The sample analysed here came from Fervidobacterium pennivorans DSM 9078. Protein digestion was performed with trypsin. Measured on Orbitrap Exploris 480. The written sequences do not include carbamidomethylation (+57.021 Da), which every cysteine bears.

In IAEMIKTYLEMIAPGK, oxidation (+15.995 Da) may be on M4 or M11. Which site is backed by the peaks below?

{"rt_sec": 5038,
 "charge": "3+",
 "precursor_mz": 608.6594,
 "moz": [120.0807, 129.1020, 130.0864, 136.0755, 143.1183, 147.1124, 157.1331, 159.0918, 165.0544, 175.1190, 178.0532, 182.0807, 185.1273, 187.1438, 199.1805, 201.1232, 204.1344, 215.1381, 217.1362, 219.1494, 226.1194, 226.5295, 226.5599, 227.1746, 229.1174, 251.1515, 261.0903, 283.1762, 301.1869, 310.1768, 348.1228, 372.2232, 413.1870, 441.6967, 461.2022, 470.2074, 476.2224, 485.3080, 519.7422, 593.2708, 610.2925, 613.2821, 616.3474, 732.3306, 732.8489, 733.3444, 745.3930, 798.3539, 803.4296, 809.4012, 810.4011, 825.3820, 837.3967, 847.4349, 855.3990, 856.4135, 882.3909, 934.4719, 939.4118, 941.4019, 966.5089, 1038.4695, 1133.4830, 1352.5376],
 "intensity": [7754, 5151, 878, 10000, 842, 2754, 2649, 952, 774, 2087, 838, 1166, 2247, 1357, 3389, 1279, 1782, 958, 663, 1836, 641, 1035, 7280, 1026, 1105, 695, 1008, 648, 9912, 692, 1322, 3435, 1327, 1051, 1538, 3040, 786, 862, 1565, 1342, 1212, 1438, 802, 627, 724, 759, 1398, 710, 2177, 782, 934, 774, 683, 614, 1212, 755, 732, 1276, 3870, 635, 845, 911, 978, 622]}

ion(s): b4 at 461.2022, y7 at 745.3930 and b7 at 803.4296 | fits: M4 | does not fit: M11. The site is M4, that is, IAEM[+15.9949]IKTYLEMIAPGK.

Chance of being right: 99%
Peak annotations: 129.1020 = y1-H2O, 130.0864 = y1-NH3, 136.0755 = Y immonium, 147.1124 = y1, 157.1331 = a2, 185.1273 = b2, 204.1344 = y2, 226.1194 = int(APG), 283.1762 = y3-H2O, 301.1869 = y3, 348.1228 = int(AEM[+15.9949]), 372.2232 = y4, 461.2022 = b4, 485.3080 = y5, 616.3474 = y6, 745.3930 = y7, 803.4296 = b7, 847.4349 = y15-NH3²⁺, 966.5089 = b8